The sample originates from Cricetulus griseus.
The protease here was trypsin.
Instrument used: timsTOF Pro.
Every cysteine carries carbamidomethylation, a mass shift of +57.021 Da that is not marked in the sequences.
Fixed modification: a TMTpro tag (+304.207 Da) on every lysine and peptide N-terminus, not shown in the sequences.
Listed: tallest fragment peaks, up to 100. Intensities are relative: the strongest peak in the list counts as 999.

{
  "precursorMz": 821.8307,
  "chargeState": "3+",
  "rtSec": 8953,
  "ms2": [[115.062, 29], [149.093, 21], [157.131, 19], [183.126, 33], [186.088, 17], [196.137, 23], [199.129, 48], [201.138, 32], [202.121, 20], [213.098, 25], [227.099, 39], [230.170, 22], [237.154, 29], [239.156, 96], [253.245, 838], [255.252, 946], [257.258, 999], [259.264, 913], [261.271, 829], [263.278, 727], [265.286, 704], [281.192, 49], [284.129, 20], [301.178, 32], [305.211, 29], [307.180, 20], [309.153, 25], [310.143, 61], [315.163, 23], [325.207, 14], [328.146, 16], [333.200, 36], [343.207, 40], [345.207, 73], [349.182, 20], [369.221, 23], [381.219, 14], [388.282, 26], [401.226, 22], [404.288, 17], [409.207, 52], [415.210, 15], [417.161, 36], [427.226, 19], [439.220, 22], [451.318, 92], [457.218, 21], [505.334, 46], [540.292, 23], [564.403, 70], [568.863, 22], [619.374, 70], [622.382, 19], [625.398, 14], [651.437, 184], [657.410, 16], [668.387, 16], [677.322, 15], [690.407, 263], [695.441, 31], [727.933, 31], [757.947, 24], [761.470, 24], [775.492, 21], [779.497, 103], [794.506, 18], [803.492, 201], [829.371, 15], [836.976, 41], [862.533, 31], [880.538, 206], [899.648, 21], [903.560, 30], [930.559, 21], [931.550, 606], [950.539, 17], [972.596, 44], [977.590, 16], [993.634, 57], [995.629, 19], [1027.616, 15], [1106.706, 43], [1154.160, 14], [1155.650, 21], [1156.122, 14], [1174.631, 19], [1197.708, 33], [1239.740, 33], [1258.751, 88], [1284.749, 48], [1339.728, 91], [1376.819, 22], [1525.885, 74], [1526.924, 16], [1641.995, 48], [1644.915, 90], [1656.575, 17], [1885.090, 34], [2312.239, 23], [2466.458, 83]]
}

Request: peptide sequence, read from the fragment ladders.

The 3+ precursor ion, m/z 821.8307, has neutral mass 2462.470 Da.

Stepping through the y ions from the C-terminus, beginning from water plus a proton (19.018):
y1 451.318: +432.300 = K(+304.21)
y2 564.403: +113.085 = L/I
y3 651.437: +87.034 = S
y4 779.497: +128.060 = Q
y5 880.538: +101.041 = T
y6 993.634: +113.096 = L/I
y7 1106.706: +113.072 = L/I
Delta mass, final y ion to intact peptide (MH+): 1356.77 = residues not identified by this step

b series, N-terminal end first, starting from the mass of a proton (1.007):
b2 505.334: +504.327 = a gap that fits L/I + S, or T + V, after taking off the terminal +304.21 (order open)
b3 619.374: +114.040 = N
b4 690.407: +71.033 = A
b5 803.492: +113.085 = L/I
b6 931.550: +128.058 = Q

Given the precursor mass, the b ion at 931.550 and the y ion at 1106.706 break bonds that are 426.23 apart: residues not identified by this step

These steps get as far as [gap 504.327]NALQ[gap 426.23]LLTQSLK, leaving the gaps open. Read L as L or I.

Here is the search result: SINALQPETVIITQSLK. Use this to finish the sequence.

- [TMTpro]-SI: calculated 504.323, observed 504.327
- PETV: calculated 426.211, observed 426.23
Whole peptide: calculated 2462.461 Da, measured 2462.470.

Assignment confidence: confident
Interpreted peaks: 451.318 y(1), 564.403 y(2), 651.437 y(3), 779.497 y(4), 880.538 y(5), 993.634 y(6), 1106.706 y(7), 505.334 b(2), 619.374 b(3), 690.407 b(4), 803.492 b(5), 931.550 b(6), 761.470 y(4)-18, 862.533 y(5)-18, 757.947 y(11)-18^2+, 1027.616 y(16)-18^2+, 903.560 a(6), 427.226 int. NALQ, 305.211 tag ion